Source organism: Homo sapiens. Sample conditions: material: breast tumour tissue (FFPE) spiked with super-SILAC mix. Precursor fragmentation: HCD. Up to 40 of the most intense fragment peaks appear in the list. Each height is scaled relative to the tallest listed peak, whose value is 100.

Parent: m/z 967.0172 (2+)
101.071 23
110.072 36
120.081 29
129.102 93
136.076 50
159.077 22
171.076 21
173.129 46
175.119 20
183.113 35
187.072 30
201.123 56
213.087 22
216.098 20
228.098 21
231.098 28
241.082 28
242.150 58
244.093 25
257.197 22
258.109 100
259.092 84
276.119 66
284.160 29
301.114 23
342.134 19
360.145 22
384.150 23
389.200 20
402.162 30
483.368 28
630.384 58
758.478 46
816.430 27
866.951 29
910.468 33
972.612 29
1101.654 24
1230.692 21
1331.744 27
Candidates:
#1 ISTGGGETEETLKKLLQE | 99%
Elemental formula: C82H141N21O32
Calculated monoisotopic mass: 1932.0052 Da
Precursor mass error: +7.6 ppm
Bond coverage: 11 of 17
From protein: Periostin (POSTN, Q15063)
Residues: 765-782
Identified fragments:
276.119	y2
389.200	y3
630.384	y5
758.478	y6
972.612	y8
1101.654	y9
1230.692	y10
1331.744	y11
816.430	y15^2
866.951	y16^2
910.468	y17^2
201.123	b2
258.109	y2-H2O
259.092	y2-NH3
183.113	b2-H2O
284.160	b3-H2O
173.129	a2
159.077	int(TG)
187.072	int(GE)
213.087	int(ET-H2O)
216.098	int(TGG)
231.098	int(ET)
242.150	int(LQ)
244.093	int(GGE)
257.197	int(KK)
301.114	int(GGGE)
483.368	int(LKKL)
101.071	immonium Q